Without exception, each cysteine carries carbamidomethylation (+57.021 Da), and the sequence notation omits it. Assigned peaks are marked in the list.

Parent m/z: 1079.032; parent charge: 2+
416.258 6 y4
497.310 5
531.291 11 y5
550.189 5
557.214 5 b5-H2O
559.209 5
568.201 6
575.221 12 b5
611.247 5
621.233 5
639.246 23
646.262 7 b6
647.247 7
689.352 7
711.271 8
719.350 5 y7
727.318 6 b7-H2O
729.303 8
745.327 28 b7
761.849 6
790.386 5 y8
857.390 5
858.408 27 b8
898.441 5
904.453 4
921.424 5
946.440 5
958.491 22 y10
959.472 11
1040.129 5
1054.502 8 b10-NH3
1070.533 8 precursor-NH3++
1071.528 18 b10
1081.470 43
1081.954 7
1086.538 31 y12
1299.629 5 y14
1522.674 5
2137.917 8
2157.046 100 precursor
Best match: SNCNVAVINVGAPAAGMN[Deamidated]AAVR
Reliability: good, 90%
Mods: deamidation on N18
Monoisotopic mass: 2156.0467 Da
Intensity explained: 61%
Bonds covered: 10 of 21
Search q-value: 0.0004
Measured neutral mass: 2156.049 Da
Stretches of unproven order: S1-V5, N9-V10, G11-A12, P13-A14, G16-M17, A19-R22

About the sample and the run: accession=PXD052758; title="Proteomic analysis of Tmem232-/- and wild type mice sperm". The sample derives from Mus musculus. Sample conditions: material: sperm from caudal epididymis; time: 8 weeks old; multiplexed genotypes: Tmem232 knockout and wild type. Proteins were cut into peptides with trypsin. Data were collected on timsTOF Pro. Multiply charged fragments may be listed at their singly charged m/z, since the data were charge-deconvoluted.